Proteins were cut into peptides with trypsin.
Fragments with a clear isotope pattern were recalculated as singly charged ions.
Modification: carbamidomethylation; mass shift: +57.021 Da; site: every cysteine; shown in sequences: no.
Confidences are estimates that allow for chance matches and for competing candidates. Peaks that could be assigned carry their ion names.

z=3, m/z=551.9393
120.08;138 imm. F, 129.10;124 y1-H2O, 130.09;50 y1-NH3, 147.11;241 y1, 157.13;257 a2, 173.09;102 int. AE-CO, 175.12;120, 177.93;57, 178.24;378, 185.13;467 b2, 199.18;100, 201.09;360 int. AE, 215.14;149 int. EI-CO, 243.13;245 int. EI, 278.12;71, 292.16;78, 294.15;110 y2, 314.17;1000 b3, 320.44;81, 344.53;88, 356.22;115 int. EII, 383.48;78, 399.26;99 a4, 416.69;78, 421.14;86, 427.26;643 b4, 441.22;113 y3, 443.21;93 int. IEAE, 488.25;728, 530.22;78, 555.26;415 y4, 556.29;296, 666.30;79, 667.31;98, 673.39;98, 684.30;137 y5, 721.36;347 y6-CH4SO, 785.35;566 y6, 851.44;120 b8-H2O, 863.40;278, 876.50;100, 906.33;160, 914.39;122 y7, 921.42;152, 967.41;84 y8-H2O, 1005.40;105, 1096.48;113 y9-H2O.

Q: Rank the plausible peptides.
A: IAEIIEAETENFM(+15.99)K
Probability correct: 99%

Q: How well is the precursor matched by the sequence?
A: The expected m/z is 551.9395, making the error -0.4 ppm.

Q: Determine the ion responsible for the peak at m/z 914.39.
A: m/z 914.39 is y7: the last 7 residues (ETENFMK), charge 1+.

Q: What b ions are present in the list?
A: b2, b3 and b4.